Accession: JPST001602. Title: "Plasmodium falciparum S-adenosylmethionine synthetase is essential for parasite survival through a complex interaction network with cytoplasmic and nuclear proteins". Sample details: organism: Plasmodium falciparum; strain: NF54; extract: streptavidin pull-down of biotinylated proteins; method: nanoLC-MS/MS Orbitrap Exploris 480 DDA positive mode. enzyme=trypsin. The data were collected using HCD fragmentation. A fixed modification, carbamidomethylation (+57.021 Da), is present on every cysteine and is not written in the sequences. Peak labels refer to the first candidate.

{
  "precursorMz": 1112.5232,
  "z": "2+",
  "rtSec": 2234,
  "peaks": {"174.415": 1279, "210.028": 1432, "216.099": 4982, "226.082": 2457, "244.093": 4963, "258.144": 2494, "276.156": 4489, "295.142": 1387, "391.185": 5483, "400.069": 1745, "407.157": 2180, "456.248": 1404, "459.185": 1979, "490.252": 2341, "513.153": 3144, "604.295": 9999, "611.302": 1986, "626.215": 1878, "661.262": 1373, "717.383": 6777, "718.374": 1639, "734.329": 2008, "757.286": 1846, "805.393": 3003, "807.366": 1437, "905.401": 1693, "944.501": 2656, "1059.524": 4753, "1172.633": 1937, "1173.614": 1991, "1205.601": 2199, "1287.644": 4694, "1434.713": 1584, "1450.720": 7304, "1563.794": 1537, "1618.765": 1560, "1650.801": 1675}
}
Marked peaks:
ion	m/z
y2	276.156
y3	391.185
y4	490.252
y5	604.295
y6	717.383
y8	944.501
y9	1059.524
y10	1172.633
y11	1287.644
y12	1450.720
y13	1563.794
b2	244.093
b4	459.185
y2-H2O	258.144
b2-H2O	226.082
a2	216.099
internal LDNI	456.248
Hits:
* NENTDSLYDLDNIINVDEK, firm, 99%
Calculated monoisotopic mass: 2223.0179 Da
Precursor error: +6.3 ppm
Bond coverage: 13 of 18
Observed mass: 2223.032 Da